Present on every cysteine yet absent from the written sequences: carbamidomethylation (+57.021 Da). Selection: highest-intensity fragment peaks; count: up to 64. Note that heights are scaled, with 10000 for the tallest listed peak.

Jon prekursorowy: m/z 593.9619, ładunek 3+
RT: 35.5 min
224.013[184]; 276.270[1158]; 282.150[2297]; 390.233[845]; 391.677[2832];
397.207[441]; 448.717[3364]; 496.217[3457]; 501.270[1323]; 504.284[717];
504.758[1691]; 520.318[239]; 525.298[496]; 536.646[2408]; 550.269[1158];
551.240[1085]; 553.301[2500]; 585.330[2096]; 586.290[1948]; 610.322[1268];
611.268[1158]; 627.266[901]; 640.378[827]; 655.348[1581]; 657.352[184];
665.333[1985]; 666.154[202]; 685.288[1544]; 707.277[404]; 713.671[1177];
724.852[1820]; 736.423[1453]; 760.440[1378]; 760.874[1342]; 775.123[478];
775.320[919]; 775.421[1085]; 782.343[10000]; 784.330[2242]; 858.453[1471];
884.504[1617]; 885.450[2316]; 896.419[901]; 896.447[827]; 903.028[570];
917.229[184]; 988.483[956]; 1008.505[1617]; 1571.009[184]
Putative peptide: GFQYIYLIPEDHER - 90%
PTMs: none
Calculated mass: 1778.8628 Da
Bonds covered: 6 of 13
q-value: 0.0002
Precursor neutral mass: 1778.864 Da
Fragment matches:
mz,ion
685.288,y5
782.343,y6
391.677,y6²⁺
1008.505,y8
504.758,y8²⁺
586.290,y9²⁺
496.217,b4
885.450,b7
553.301,int(YIYL)

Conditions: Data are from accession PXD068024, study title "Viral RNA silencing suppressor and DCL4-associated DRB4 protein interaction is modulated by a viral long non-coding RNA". The material is from Nicotiana benthamiana. Sample details: material: leaf; treatment: TurboID-EYFP-p14 (bait); extract: streptavidin enrichment of biotinylated proteins; dose: 200 µM biotin; time: 40 h post-infiltration plus 6 h biotin; method: timsTOF Pro 2, DDA. The proteins underwent trypsin digestion.